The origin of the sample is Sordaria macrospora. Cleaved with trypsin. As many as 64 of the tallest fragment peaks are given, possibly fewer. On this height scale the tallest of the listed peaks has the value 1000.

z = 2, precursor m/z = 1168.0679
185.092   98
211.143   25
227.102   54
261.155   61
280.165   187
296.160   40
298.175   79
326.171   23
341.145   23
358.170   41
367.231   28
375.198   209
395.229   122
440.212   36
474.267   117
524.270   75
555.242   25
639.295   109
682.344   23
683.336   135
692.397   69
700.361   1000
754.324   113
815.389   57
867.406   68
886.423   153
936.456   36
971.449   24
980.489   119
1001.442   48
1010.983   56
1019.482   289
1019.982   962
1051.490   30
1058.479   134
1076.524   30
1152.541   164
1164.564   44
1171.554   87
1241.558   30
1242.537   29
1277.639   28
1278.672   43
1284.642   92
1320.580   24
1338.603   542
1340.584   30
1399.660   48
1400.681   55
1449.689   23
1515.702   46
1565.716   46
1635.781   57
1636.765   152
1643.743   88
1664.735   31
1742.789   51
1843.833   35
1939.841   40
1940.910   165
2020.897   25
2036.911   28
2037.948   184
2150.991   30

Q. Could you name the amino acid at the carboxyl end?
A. Lysine, i.e. K.

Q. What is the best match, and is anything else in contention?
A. SPLPPTVEDDLLGDADPEVNNK
Confidence: 99%

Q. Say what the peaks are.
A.
mz,ion
185.09,b2
211.14,internal PL
227.10,internal PE
261.16,y2
280.17,b3-H2O
296.16,internal PPT
298.18,b3
326.17,internal PEV
358.17,y3-NH3
367.23,a4
375.20,y3
395.23,b4
440.21,internal PEVN
474.27,y4
524.27,internal PPTVE
639.30,internal PPTVED
682.34,y6-H2O
683.34,y6-NH3
692.40,b7
700.36,y6
815.39,y7
886.42,y8
936.46,b9
1001.44,y9
1010.98,y19-NH3++
1019.48,y19++
1051.49,b10
1058.48,y10
1164.56,b11
1171.55,y11
1277.64,b12
1284.64,y12
1399.66,y13
1449.69,b14
1635.78,b16
1643.74,y15
1742.79,y16
1843.83,y17
1940.91,y18
2020.90,y19-NH3
2037.95,y19